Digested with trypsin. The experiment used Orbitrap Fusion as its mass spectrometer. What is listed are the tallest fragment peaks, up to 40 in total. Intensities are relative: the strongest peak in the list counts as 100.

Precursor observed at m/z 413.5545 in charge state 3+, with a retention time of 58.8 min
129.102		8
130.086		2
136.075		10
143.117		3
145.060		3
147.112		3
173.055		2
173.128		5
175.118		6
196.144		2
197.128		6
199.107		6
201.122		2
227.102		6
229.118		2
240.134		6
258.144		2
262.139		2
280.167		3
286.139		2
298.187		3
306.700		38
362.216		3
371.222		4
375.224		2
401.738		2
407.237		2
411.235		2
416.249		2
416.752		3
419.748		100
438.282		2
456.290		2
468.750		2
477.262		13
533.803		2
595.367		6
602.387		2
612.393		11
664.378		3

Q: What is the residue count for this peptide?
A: 11 residues long.

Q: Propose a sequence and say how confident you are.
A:
1. DGIDPEPAIRR | very high, 99%

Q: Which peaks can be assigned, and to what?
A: y7++ = 419.748, y5++ = 306.700, y8++ = 477.262, y5 = 612.393, y1 = 175.118, int PE = 227.102, int PE-CO = 199.107, y5-NH3 = 595.367, y6++ = 371.222, y6-H2O++ = 362.216, int PEPAIR = 664.378, y5-NH3++ = 298.187, a2 = 145.060, b2 = 173.055, b3 = 286.139, y7-NH3++ = 411.235, y9++ = 533.803, a3 = 258.144, int PAIR = 438.282, y8-NH3++ = 468.750, int ID = 229.118, int ID-CO = 201.122

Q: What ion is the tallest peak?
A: The peak at m/z 419.748 is the ion y7++, which here means the last 7 residues (PEPAIRR), charge 2+.

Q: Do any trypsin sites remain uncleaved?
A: The chain stayed uncut after R10, which makes 1.

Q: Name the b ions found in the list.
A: b2 and b3.

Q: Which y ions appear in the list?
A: y1, y5, y6, y7, y8 and y9.